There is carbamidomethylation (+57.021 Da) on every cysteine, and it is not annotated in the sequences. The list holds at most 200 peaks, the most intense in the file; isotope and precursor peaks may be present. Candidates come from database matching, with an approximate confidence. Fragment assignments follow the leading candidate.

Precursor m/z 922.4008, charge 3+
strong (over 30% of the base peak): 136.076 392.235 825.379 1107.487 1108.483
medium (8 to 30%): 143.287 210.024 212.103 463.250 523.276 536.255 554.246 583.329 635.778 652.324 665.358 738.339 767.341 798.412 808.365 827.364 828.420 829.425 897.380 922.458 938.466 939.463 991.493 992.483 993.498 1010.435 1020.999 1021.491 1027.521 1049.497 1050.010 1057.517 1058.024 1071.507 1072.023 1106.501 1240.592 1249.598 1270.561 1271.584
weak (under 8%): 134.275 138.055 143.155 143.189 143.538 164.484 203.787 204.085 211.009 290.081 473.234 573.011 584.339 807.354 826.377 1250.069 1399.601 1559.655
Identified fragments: y(3) +PNR[Label:13C(6)] = 392.24, y(4) +M = 523.28, y(5) +E = 652.32, y(6) +D = 767.34, y(8) +NE = 1010.44, y(9) +P = 1107.49, y(9)(2+) = 554.25, y(10) +Y = 1270.56, y(10)(2+) = 635.78, y(11) +E = 1399.60, b(6) = 665.36, b(7) +Y = 828.42, b(8) +Y = 991.49, internal PN = 212.10, internal CE = 290.08, imm(Y) = 136.08, b(7) 13C = 829.43, y(9) 13C = 1108.48
Plausible peptides:
1) IVHSLDYYNTCEYPNEDEMPNR[Label:13C(6)]: 99%
Molecular formula: C112[13C]6H171N31O42S2
Calculated mass: 2764.1841 Da
Mass error: -1.3 ppm
Matched intensity: 45%
Bond coverage: 11 of 21
Taxon: Homo sapiens
Observed mass: 2764.181 Da

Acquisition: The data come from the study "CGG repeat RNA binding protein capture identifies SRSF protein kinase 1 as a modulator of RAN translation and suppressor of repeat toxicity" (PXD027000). Sample from Homo sapiens. Triplex SILAC HEK293T, PP7-tagged RNA baits captured with PCP-3xFLAG on M2 FLAG beads; on-bead DTT reduction and trypsin digestion; 50 cm PepMap C18 nano-LC, 180 min gradient; Orbitrap Fusion. Experimental condition: strain: HEK293T; material: cells; extract: FLAG pull-down of PP7-tagged RNA. Cleavage enzyme: trypsin. Instrument: Orbitrap Fusion (fragmentation by HCD).